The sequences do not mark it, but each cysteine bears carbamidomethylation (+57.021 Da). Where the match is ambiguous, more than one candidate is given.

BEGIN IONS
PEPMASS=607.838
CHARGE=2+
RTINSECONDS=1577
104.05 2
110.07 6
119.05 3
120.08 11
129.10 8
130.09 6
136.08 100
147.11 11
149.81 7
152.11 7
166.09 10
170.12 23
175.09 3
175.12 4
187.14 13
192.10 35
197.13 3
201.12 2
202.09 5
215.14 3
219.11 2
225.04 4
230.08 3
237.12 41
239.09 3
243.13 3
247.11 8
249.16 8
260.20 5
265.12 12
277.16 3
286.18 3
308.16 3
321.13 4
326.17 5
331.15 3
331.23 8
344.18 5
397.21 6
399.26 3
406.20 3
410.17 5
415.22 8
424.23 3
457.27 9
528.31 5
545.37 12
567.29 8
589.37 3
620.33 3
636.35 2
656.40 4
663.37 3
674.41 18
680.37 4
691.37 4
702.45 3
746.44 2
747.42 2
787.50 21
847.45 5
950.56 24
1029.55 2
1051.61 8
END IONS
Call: YTYLEK[hydroxyisobutyryl]AIK
Estimated probability: 90%
Chemical formula: C58H91N11O17; Theoretical neutral mass: 1213.6594 Da; Cleavages seen: 8 of 8; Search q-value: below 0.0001; Protein match: Ubiquitin carboxyl-terminal hydrolase 7 (Usp7, Q6A4J8); Organism: Mus musculus
Identified fragments: y1 (147.11), y2 (260.20), y3 (331.23), y4 (545.37), y5 (674.41), y6 (787.50), y7 (950.56), y8 (1051.61), b2 (265.12), y1-H2O (129.10), y1-NH3 (130.09), y5-H2O (656.40), b2-H2O (247.11), b3-H2O (410.17), a2 (237.12), internal LE-CO (215.14), internal LE (243.13), internal YL-CO (249.16), internal YL (277.16), internal K[hydroxyisobutyryl]A (286.18), internal EK[hydroxyisobutyryl]-H2O (326.17), internal EK[hydroxyisobutyryl] (344.18), internal EK[hydroxyisobutyryl]A-H2O (397.21), internal K[hydroxyisobutyryl]AI (399.26), internal YLE (406.20), internal EK[hydroxyisobutyryl]A (415.22), internal LEK[hydroxyisobutyryl] (457.27), internal YLEK[hydroxyisobutyryl] (620.33), immonium Y (136.08)

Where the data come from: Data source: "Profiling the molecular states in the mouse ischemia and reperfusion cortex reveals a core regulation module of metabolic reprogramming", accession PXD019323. Organism(s): Mus musculus. Peptides were produced with trypsin as the protease. How were the spectra acquired? On Q Exactive Plus, using HCD.